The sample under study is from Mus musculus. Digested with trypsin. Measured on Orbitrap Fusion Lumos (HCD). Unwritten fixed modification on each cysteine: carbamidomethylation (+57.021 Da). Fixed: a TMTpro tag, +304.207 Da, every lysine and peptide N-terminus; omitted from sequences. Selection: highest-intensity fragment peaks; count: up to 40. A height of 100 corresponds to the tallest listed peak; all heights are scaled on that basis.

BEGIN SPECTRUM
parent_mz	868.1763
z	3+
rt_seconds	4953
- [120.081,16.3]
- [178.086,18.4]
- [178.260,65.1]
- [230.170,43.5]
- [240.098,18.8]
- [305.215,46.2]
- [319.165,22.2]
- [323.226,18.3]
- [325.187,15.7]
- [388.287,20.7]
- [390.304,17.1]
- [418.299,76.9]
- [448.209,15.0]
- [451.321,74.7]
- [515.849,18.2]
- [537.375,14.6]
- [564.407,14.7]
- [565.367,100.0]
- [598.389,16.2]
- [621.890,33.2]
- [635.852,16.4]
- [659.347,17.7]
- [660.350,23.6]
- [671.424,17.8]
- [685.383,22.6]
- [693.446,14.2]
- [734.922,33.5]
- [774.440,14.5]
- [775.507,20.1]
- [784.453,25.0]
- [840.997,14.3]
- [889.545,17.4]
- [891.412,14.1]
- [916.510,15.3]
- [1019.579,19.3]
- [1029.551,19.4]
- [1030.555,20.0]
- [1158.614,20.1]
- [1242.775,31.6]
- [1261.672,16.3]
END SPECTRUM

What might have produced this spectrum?
1. LFPLNQEDVPDKFK	very strong

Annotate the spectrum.
y1 451.321, y2 598.389, y3++ 515.849, y5 1242.775, y5++ 621.890, y6++ 671.424, y12++ 1019.579, b1 418.299, b2 565.367, b4 775.507, b5 889.545, b8 1261.672, y8-H2O++ 784.453, a1 390.304, a2 537.375, PLN internal 325.187, imm F 120.081, tag ion 305.215

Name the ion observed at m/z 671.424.
m/z 671.424 represents y6++, namely the last 6 residues (VPDKFK), charge 2+.

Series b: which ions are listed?
b1, b2, b4, b5 and b8.

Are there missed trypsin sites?
Cleavage was missed after K12, for a total of 1.

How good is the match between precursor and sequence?
The m/z calculates to 868.1735, so the error is +3.2 ppm.